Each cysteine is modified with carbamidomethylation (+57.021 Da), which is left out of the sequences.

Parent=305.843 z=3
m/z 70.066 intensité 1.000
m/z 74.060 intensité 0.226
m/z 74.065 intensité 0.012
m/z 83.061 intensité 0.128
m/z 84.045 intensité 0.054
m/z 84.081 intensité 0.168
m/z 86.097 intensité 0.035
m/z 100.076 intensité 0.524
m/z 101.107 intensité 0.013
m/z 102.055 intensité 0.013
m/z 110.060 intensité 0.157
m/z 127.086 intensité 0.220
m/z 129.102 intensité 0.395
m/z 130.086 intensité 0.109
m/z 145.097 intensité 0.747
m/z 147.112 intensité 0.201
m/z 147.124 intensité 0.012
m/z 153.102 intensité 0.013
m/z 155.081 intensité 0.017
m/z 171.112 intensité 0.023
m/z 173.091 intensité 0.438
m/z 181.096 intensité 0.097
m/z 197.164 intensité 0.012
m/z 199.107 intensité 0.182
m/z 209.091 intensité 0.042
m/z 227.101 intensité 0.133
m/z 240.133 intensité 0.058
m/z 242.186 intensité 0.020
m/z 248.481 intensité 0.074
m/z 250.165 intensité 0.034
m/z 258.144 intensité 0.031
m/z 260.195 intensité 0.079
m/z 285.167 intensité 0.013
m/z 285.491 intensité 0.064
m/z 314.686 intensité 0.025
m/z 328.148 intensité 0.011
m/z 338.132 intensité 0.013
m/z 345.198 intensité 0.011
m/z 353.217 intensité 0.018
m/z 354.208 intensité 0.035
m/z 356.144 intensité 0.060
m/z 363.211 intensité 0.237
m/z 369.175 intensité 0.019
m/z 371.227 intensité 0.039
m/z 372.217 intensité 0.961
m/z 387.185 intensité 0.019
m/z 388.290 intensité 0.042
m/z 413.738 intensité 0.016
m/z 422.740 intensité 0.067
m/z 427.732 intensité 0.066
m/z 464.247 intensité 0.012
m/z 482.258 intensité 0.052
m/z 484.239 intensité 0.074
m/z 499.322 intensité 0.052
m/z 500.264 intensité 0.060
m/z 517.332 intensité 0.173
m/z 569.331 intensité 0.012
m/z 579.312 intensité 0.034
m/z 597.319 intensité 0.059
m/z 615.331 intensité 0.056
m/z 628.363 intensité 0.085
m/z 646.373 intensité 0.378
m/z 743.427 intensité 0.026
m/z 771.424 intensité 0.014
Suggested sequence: ATPEEKLK
Conf.: 0.99
PTMs: none; Monoisotopic mass: 914.5073 Da; Intensity explained: 81%; Bonds covered: 7 of 7; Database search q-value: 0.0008; Protein match: Glucose-6-phosphate 1-dehydrogenase (G6PD, P11413); Protein positions: 90-97; Taxon: Homo sapiens; Observed mass: 914.507 Da
Annotation: P immonium = 70.066; y1^2 = 74.060; E-H2O immonium = 84.045; K-NH3 immonium = 84.081; L/I immonium = 86.097; K immonium = 101.107; E immonium = 102.055; y1-H2O = 129.102; y1-NH3 = 130.086; a2 = 145.097; y1 = 147.112; b2-H2O = 155.081; int(TP-CO) = 171.112; b2 = 173.091; int(TP-H2O) = 181.096; int(TP) = 199.107; int(PE-H2O) = 209.091; int(PE) = 227.101; int(EK-H2O) = 240.133; y2-H2O = 242.186; y6^3 = 248.481; y4-H2O^2 = 250.165; int(EK) = 258.144; y2 = 260.195; y5-H2O^2 = 314.686; int(TPE) = 328.148; int(PEE-H2O) = 338.132; int(EKL-H2O) = 353.217; int(PEE) = 356.144; y6-H2O^2 = 363.211; int(EEK-H2O) = 369.175; int(EKL) = 371.227; y6^2 = 372.217; int(EEK) = 387.185; y3 = 388.290; y7-H2O^2 = 413.738; y7^2 = 422.740; int(PEEK) = 484.239; y4-H2O = 499.322; y4 = 517.332; int(PEEKL) = 597.319; y5-H2O = 628.363; y5 = 646.373; y6 = 743.427

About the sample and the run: In terms of species, the sample is from Homo sapiens. Conditions of this sample: strain: HEK293T; material: immunoprecipitated Flag-tagged G6PD (gel band); extract: anti-Flag immunoprecipitation, in-gel tryptic digest. Digestion protease: trypsin. Data were collected with HCD fragmentation on Q Exactive.